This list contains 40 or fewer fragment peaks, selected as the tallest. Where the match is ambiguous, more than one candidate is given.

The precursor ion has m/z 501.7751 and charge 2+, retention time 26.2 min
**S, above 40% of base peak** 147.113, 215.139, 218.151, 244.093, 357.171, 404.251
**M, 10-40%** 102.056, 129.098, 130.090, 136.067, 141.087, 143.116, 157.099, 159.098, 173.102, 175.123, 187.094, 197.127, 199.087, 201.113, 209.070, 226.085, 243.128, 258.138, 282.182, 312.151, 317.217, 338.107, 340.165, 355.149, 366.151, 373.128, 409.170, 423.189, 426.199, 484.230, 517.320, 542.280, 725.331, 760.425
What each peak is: 102.056 is imm E, 147.113 is y1, 215.139 is a2, 218.151 is y2, 317.217 is y3, 357.171 is b3, 404.251 is y4, 760.425 is y7
Rank 1: LENEISVAK [confident]
Modified residues: none
Chemical formula: C43H75N11O16
Precursor error: -3.7 ppm
Intensity explained: 36%
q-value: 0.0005
Protein: Transcriptional regulators (Cgl0157, Q8NTZ4)
Residues: 47-55

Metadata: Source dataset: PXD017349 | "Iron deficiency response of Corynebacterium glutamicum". The sample originates from Corynebacterium glutamicum ATCC 13032. The study examines how the soil bacterium Corynebacterium glutamicum adjusts its proteome to iron limitation during growth in glucose minimal medium. Wild-type cells were grown with regular (36 µM) or low (1 µM) iron in biological triplicates, with technical replicates, and harvested in late exponential phase. They were analysed by shotgun nanoLC-MS/MS and SWATH-MS quantification. Sample details: strain: ATCC 13032; genotype: wild type; material: cells; medium: glucose minimal medium; time: late exponential phase; treatment: regular iron; dose: 36 µM iron. Proteins were subjected to digestion with trypsin. Recorded on TripleTOF 6600.